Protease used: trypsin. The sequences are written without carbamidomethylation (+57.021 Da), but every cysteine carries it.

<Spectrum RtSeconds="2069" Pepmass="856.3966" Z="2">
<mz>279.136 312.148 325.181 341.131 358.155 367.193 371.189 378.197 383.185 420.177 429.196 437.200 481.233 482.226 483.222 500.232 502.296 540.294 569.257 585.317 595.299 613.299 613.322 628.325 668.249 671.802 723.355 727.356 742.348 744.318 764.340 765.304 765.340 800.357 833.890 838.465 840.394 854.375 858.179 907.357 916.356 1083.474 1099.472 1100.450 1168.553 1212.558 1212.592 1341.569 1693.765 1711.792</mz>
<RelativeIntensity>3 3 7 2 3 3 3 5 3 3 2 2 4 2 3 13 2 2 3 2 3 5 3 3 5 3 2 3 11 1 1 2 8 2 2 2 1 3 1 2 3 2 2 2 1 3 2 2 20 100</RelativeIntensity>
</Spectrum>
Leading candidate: IAADEINENGGFNGYK
Estimated probability: 0.99
Alternative assignments: n/a
PTMs: none | Elemental formula: C74H110N20O27 | Share of listed intensity explained: 57% | Bonds covered: 8 of 15 | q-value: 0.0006 | Order not fixed by the main ion series: I1-A2, A3-D4, E8-N9, G10-F12, G14-K16
Marked peaks:
- y3, 367.193
- b4, 371.189
- y8-NH3^2, 420.177
- y4, 481.233
- b5-H2O, 482.226
- b5, 500.232
- a6, 585.317
- b6-H2O, 595.299
- b6, 613.322
- b7, 727.356
- y7, 742.348
- y14^2, 764.340
- y10, 1099.472
- y11, 1212.558
- parent, 1711.792